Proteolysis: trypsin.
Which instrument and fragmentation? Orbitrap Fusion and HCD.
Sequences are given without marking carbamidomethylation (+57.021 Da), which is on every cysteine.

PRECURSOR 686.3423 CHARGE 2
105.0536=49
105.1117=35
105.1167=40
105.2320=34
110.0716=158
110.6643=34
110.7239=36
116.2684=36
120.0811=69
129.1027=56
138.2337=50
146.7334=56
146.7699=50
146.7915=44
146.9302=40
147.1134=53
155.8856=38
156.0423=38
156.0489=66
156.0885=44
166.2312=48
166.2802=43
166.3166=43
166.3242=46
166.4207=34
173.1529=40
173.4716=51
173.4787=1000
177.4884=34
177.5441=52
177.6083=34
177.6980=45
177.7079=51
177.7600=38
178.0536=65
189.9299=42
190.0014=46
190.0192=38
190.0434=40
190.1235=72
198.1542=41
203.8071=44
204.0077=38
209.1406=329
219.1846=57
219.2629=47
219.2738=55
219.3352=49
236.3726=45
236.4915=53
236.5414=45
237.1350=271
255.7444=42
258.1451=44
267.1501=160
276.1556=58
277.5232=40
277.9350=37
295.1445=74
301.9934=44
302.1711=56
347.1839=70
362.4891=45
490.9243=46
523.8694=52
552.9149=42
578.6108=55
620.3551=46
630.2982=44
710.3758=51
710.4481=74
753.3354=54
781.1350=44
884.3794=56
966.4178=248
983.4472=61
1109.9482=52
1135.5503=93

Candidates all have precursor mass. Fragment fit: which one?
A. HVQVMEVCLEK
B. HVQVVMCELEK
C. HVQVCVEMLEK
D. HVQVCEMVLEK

D, i.e. HVQVCEMVLEK. Tally of matched b and y ions: 5 for A, 5 for B, 5 for C and 7 for D.

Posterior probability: 0.99
Annotated peaks: y1 147.1134 | y2 276.1556 | y9 1135.5503 | b2 237.1350 | b6 753.3354 | b7 884.3794 | b8 983.4472 | y1-H2O 129.1027 | y2-H2O 258.1451 | b3-H2O 347.1839 | b8-NH3 966.4178 | a2 209.1406 | immonium H 110.0716